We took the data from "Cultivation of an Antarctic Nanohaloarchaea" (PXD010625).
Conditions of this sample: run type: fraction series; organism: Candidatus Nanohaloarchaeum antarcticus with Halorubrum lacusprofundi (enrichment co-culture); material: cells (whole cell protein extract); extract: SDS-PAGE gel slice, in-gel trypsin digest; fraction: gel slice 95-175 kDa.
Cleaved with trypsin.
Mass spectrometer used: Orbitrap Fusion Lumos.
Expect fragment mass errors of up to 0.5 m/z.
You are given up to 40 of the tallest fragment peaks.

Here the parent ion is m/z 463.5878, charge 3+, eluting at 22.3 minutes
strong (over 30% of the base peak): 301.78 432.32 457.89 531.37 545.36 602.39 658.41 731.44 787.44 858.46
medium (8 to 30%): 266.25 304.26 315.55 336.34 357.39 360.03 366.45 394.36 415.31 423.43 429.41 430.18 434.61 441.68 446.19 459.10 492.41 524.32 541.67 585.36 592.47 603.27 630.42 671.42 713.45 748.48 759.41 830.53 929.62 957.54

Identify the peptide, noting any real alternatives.
STRAELEAVKER
Match probability: 0.99

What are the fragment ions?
{"y4 2+": 266.25, "y5 2+": 301.78, "y2": 304.26, "y6-H2O 2+": 357.39, "y6 2+": 366.45, "b7 2+": 394.36, "y3-NH3": 415.31, "y3": 432.32, "p-H2O 3+": 457.89, "y4": 531.37, "b5": 545.36, "y5-NH3": 585.36, "y5": 602.39, "y5 isotope": 603.27, "b6": 658.41, "y6-H2O": 713.45, "y6": 731.44, "b7": 787.44, "b8": 858.46, "b9": 957.54}

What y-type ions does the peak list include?
y2, y3, y4, y5 and y6.

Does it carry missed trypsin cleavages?
2, located after R3 and K10.